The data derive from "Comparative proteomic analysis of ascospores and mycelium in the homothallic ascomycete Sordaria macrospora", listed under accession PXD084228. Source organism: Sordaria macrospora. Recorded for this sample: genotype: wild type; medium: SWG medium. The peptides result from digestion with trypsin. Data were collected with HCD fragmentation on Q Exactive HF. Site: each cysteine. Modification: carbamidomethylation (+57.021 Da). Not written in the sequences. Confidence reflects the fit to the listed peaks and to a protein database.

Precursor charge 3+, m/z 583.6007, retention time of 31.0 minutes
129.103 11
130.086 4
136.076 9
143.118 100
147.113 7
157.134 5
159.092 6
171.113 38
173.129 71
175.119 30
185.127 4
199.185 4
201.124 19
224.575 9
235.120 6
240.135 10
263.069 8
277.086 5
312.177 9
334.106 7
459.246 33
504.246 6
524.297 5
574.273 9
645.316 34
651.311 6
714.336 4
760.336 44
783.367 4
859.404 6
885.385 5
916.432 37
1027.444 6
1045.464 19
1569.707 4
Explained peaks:
mz,ion
175.119,y1 +R
312.177,y2 +H
459.246,y3 +F
574.273,y4 +D
645.316,y5 +A
760.336,y6 +D
859.404,y7 +V
916.432,y8 +G
1045.464,y9 +E
171.113,b2 +AV
240.135,b3-H2O
143.118,a2
157.134,int(LA-CO)
173.129,int(SL-CO)
185.127,int(LA)
201.124,int(SL)
263.069,int(DM[+15.9949])
277.086,int(M[+15.9949]E)
334.106,int(ADM[+15.9949])
Assignment: AVSLADM[+15.9949]EGVDADFHR, 99%
PTMs: oxidation on M7
Chemical formula: C73H113N21O27S
Error: -1.9 ppm
Matched intensity: 84%
Bonds covered: 10 of 15
Protein match: E3 ubiquitin-protein ligase (SMACR_06117, A0A8S8ZZX6)
Location: 588-603